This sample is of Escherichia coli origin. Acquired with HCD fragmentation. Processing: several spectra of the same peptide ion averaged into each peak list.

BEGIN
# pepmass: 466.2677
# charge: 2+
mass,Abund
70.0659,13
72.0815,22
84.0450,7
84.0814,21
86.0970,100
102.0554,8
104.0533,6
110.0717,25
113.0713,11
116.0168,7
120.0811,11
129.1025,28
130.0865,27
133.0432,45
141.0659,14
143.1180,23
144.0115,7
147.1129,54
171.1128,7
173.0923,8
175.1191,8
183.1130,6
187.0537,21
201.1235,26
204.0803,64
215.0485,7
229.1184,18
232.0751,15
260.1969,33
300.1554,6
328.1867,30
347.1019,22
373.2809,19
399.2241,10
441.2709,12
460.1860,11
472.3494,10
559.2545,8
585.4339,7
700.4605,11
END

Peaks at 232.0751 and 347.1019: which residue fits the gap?
The spacing of 115.0268 matches aspartate (D), whose residue mass is 115.0269.

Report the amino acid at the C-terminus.
Lysine, i.e. K.

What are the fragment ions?
72.0815 is immonium V | 84.0814 is immonium K-17 | 86.0970 is immonium L/I | 129.1025 is y1-18 | 130.0865 is y1-17 | 133.0432 is a1 | 147.1129 is y1 | 201.1235 is internal-DL-28 | 204.0803 is a2 | 229.1184 is internal-DL | 232.0751 is b2 | 260.1969 is y2 | 300.1554 is internal-ADL | 328.1867 is internal-DLV | 347.1019 is b3 | 373.2809 is y3 | 399.2241 is internal-ADLV | 441.2709 is internal-DLVI | 460.1860 is b4 | 472.3494 is y4 | 559.2545 is b5 | 585.4339 is y5 | 700.4605 is y6

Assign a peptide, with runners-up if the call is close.
* C[+57.0215]ADLVIIK (high)

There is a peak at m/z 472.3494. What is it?
The peak at m/z 472.3494 is assigned to y4, which represents the last 4 residues (VIIK), charge 1+.

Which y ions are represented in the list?
y1, y2, y3, y4, y5 and y6.

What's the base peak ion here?
Peak at m/z 86.0970, assigned immonium L/I: the immonium ion of leucine or isoleucine.

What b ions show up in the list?
b2, b3, b4 and b5.